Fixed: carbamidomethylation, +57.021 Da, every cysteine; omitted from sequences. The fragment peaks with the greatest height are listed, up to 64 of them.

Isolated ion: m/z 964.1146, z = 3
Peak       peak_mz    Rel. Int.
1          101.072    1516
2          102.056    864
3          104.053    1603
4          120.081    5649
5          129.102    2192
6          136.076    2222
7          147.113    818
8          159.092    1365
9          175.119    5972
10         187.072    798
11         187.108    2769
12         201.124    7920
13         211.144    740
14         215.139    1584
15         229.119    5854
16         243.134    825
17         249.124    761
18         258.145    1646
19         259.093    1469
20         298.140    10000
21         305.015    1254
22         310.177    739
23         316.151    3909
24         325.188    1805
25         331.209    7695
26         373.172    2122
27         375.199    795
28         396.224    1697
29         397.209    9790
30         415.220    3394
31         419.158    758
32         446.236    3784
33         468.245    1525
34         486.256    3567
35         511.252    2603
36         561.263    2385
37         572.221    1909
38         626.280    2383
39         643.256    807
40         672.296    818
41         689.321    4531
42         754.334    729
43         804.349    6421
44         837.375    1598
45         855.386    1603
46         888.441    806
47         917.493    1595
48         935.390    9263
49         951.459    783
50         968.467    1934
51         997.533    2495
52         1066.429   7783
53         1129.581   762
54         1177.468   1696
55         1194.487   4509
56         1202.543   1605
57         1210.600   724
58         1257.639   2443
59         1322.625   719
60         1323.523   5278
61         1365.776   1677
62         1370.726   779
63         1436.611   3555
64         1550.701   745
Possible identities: {"DISVAPLNADDQTLLEQMMDQDDGVR isolated at M+1": 0.90}
Modifications: none; Elemental formula: C118H193N33O47S2; Theoretical neutral mass: 2888.3168 Da; Intensity explained: 76%; Protein: Solute carrier family 53 member 1 (XPR1, Q9UBH6)
Assigned peaks:
101.072	Imm-Q
102.056	Imm-E
104.053	Imm-M
175.119	y1
187.072	AD internal
187.108	SV internal
201.124	a2
211.144	PL internal
215.139	TL internal
229.119	b2
243.134	LE internal
258.145	SVA internal
298.140	b3-H2O
316.151	b3
325.188	PLN internal
331.209	y3
396.224	APLN internal
397.209	b4-H2O
415.220	b4
446.236	y4
468.245	b5-H2O
486.256	b5
511.252	PLNAD internal
561.263	y5
626.280	PLNADD internal
672.296	y6-NH3
689.321	y6
804.349	y7
935.390	y8
1066.429	y9
1177.468	y10-NH3
1194.487	y10
1202.543	y21++
1322.625	b13-H2O
1323.523	y11
1436.611	y12

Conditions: The sample under study is from Homo sapiens. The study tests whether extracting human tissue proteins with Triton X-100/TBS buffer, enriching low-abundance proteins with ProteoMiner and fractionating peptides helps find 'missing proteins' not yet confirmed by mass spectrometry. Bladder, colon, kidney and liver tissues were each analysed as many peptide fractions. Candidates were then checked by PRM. Protease for the digest: trypsin. Frag. method: HCD.